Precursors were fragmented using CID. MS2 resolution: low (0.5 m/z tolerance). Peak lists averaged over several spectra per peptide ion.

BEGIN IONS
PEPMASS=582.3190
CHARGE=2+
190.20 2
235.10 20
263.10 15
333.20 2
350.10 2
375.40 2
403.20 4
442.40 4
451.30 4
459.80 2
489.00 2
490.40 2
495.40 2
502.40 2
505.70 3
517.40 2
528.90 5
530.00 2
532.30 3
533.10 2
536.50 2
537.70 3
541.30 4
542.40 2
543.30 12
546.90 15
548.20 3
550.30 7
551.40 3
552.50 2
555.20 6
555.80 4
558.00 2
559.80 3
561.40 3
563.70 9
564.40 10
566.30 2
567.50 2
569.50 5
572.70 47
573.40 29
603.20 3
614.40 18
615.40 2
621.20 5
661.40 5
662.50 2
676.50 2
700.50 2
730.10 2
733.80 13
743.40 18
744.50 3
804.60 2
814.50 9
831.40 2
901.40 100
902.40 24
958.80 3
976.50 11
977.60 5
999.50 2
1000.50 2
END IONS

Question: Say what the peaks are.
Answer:
a2: 235.10
b2: 263.10
y3: 333.20
b3: 350.10
b4-18: 403.20
b5-18: 532.30
y5: 543.30
b5: 550.30
b5 isotope: 551.40
p-18^2: 573.40
b6-18: 603.20
y6: 614.40
y6 isotope: 615.40
b6: 621.20
y7: 743.40
y7 isotope: 744.50
y8: 814.50
b8: 831.40
y9: 901.40
y9 isotope: 902.40
b10-18: 999.50

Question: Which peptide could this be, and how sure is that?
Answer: YVSAEAPISVK 0.99